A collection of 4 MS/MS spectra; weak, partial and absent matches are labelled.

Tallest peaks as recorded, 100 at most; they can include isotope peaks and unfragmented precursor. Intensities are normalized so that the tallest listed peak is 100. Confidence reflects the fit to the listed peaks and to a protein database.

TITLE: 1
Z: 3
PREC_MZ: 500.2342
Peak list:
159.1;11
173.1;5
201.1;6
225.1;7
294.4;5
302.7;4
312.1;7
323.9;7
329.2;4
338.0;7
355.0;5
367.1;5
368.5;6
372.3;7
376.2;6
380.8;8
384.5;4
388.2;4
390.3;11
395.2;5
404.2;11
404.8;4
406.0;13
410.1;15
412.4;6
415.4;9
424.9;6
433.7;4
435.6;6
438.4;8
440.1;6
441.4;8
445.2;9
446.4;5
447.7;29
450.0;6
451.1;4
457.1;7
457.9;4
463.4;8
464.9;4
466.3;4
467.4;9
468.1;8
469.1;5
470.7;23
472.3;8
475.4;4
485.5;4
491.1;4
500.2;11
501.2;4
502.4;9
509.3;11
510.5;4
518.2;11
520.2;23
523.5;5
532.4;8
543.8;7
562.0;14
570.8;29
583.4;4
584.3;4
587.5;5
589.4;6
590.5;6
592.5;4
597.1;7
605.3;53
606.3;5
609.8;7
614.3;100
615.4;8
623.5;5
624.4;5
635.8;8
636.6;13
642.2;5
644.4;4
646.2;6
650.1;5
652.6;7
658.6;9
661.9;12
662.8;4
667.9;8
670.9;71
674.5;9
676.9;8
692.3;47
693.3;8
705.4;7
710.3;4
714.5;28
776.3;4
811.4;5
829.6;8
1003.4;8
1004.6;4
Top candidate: ASLSHSSHSSQSSS(-18.01)K - possible, 55% / ASLSHSSHSSQS(-18.01)SSK - unlikely, 15% / ASLSHSSHSSQSS(-18.01)SK - unlikely, 15%
Localization is not certain.
Matched peaks (first sequence): b2 159.1, y11³⁺ 380.8, y4 390.3, b8²⁺ 404.2, y12³⁺ 410.1, y8²⁺ 415.4, b9²⁺ or y13³⁺ 447.7, y10²⁺ 502.4, y5 518.2, y11-H2O²⁺ 562.0, y11²⁺ 570.8, y6 605.3, y6 iso1 606.3, y12²⁺ 614.3, y13-H2O²⁺ 661.9, y13²⁺ 670.9, y7 692.3, y7 iso1 693.3, y14²⁺ 714.5, y10 1003.4, y10 iso1 1004.6

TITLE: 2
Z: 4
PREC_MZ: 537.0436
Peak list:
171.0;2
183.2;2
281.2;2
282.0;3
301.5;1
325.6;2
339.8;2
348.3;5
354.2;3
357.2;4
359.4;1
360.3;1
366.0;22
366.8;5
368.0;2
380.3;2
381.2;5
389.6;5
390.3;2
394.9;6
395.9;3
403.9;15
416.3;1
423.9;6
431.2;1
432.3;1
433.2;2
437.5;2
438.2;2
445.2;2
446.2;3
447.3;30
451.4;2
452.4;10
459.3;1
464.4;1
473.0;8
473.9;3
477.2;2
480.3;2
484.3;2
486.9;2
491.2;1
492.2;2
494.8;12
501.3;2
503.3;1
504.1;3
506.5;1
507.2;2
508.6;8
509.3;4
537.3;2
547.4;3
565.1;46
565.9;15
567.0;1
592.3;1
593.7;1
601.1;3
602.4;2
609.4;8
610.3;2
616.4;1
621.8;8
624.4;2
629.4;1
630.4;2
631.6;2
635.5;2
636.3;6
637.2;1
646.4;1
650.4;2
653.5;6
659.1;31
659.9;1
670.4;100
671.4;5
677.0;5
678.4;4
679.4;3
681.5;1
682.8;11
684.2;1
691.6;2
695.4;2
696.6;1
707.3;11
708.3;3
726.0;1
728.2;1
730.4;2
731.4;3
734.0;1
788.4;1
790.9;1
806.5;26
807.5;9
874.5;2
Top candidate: VAAGHELQPLAIVDQ(+0.98)RPSSR - probable, 90%
Modifications: deamidation on Q15
Calculated mass: 2144.1338 Da
Precursor error: +5.3 ppm
Cleavages seen: 8 of 19
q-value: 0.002
Matched peaks: b2 171.0, b4-H2O 281.2, b8²⁺ 403.9, y4 446.2, y12³⁺ 447.3, b9²⁺ 452.4, b10²⁺ 508.6, b6 or y10²⁺ 565.1, y11²⁺ 621.8, y18³⁺ 659.1, y12²⁺ 670.4, b7 678.4, y19³⁺ 682.8, y6 731.4, b8 806.5, b8 iso1 807.5

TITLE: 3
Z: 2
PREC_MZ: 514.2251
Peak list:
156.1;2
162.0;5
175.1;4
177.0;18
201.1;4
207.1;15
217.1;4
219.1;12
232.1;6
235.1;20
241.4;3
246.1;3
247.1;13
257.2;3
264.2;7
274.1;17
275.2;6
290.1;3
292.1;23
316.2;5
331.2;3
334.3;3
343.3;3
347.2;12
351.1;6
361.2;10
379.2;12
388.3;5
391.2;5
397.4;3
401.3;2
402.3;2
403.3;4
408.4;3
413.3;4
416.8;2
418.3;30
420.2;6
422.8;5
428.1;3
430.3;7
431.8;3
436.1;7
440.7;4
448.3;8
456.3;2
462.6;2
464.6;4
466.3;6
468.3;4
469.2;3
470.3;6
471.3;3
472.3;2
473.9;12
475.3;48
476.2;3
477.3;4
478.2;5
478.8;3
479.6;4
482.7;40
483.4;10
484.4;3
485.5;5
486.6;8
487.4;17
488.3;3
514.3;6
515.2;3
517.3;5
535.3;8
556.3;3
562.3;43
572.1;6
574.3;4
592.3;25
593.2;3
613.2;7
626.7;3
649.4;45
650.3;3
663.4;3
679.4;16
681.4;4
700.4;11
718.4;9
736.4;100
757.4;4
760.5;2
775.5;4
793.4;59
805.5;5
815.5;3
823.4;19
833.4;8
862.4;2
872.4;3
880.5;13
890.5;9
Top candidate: FSGSSSGAD(+57.02)R - likely, 70%
Matched peaks: a2 207.1, b2-H2O 217.1, b2 235.1, a3 264.2, b3-H2O 274.1, b3 292.1, y2 347.2, b4-H2O 361.2, b4 379.2, y3 418.3, b5-H2O 448.3, b5 466.3, y4 475.3, y4 iso1 476.2, b6-H2O 535.3, y5 562.3, b7-H2O 592.3, b7-H2O iso1 593.2, y6 649.4, y6 iso1 650.3, b8-H2O 663.4, b8 681.4, y7-H2O 718.4, y7 736.4, y8 793.4, y9-H2O 862.4, y9 880.5

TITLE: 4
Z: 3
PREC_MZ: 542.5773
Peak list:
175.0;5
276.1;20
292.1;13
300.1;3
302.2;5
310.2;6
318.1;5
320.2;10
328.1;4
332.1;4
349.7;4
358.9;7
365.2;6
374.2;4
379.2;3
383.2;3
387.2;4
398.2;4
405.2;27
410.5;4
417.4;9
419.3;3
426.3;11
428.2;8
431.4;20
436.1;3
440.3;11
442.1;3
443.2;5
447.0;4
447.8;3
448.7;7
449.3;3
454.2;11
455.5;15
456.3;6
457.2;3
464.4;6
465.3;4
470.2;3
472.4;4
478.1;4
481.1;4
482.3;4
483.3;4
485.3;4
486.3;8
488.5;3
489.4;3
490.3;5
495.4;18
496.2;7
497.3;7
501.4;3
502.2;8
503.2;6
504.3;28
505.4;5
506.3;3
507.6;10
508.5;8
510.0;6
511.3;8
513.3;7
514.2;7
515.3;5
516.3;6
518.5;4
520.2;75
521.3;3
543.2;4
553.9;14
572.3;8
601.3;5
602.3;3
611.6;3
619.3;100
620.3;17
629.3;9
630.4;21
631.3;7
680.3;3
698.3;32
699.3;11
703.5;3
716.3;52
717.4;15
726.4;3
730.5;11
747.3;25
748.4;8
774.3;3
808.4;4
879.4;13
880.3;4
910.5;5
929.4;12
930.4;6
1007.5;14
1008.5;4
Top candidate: (+57.02)-NRDEGSYQVDETR - likely, 70%
Matched peaks: y1 175.0, y2 276.1, b2 328.1, y6²⁺ 374.2, y3-H2O 387.2, y3 405.2, b3-NH3 426.3, b7-H2O²⁺ 431.4, b7²⁺ 440.3, b3 443.2, b8-H2O²⁺ 495.4, y4-H2O 502.2, b8²⁺ 504.3, y4 520.2, y4 iso1 521.3, b9²⁺ 553.9, b4 572.3, y5 619.3, y5 iso1 620.3, b5 629.3, b6-H2O 698.3, b6-H2O iso1 699.3, b6 716.3, b6 iso1 717.4, y6 747.3, y6 iso1 748.4, b7 879.4, b7 iso1 880.3, y7 910.5, b8 1007.5, b8 iso1 1008.5

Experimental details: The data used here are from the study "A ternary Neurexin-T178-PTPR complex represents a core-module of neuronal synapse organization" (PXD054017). Organisms in this study: Mus musculus and Rattus norvegicus. Experimental condition: material: brain membrane fraction; treatment: affinity purification with anti-NRX1-3; method: Orbitrap Elite, CID top10. enzyme=trypsin. Low-resolution MS/MS; allow 0.5 m/z on fragment masses.